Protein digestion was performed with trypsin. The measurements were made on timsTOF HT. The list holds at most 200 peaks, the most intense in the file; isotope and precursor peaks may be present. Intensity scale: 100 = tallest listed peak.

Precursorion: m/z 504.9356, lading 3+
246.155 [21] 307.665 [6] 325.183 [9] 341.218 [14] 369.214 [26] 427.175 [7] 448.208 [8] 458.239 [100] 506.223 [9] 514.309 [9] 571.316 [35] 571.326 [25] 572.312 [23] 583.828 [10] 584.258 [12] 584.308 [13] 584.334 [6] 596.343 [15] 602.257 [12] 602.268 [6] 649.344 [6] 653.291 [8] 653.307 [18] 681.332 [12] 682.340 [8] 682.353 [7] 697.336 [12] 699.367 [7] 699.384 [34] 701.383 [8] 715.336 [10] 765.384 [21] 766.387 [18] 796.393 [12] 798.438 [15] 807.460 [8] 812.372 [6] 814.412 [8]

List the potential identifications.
{"AGSMPTGLVQIPN[Deamidated]AR": 0.98}

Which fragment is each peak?
246.155 = y2, 341.218 = int(LVQ), 369.214 = int(PTGL), 458.239 = y4, 571.316 = y5, 583.828 = y11^2, 584.258 = b7-H2O, 584.334 = y11^2 13C, 602.257 = b7, 649.344 = y12^2, 682.353 = y6-NH3, 697.336 = b8-H2O, 699.384 = y6, 715.336 = b8, 796.393 = b9-H2O, 798.438 = y7, 814.412 = b9

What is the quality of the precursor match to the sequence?
Computed m/z 504.9328, giving +5.5 ppm error.

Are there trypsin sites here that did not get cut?
No site was missed.

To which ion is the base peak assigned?
The peak at m/z 458.239 belongs to y4, i.e. the last 4 residues (PNAR), charge 1+.